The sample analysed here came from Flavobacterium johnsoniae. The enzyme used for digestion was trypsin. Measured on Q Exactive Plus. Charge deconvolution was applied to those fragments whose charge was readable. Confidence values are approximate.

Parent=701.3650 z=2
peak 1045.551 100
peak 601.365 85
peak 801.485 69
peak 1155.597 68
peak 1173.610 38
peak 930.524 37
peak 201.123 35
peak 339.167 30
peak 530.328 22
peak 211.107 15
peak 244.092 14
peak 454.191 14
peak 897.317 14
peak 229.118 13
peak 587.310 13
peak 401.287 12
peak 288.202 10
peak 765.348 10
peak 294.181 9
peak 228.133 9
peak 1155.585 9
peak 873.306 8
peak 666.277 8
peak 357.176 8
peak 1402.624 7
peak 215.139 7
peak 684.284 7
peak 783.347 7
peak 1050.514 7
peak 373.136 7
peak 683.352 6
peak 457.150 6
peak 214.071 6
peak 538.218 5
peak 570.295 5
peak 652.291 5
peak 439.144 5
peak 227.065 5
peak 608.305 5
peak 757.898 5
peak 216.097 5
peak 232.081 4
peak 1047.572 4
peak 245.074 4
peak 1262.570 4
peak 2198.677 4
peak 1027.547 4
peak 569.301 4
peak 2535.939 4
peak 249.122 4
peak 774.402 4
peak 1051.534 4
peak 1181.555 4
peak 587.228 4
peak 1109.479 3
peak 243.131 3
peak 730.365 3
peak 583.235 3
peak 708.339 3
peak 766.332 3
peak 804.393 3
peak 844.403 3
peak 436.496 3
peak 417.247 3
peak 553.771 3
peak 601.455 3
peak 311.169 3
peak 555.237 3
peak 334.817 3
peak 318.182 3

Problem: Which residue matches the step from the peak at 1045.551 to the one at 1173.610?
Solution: Gap: 128.059 | Match: glutamine (Q) | Residue mass: 128.059

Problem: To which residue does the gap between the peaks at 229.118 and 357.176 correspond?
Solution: The observed gap, 128.058, agrees with the residue mass of glutamine (Q), 128.059.

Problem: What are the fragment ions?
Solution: 288.202 (y2), 401.287 (y3), 530.328 (y4), 601.365 (y5), 801.485 (y7), 930.524 (y8), 1045.551 (y9), 1173.610 (y10), 587.310 (y10²⁺), 229.118 (b2), 357.176 (b3), 1027.547 (y9-H2O), 1155.597 (y10-H2O), 211.107 (b2-H2O), 339.167 (b3-H2O), 454.191 (b4-H2O), 583.235 (b5-H2O), 684.284 (b6-H2O), 783.347 (b7-H2O), 201.123 (a2), 216.097 (internal QD-CO), 227.065 (internal DE-H2O), 228.133 (internal VQ), 244.092 (internal QD), 245.074 (internal DE), 373.136 (internal QDE)

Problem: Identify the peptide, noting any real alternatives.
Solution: EVQDETVAEIIR
Confidence in the match: near certain

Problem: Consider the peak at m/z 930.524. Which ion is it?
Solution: The identity of the m/z 930.524 peak is y8: the last 8 residues (ETVAEIIR), charge 1+.

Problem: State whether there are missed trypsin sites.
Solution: No missed sites.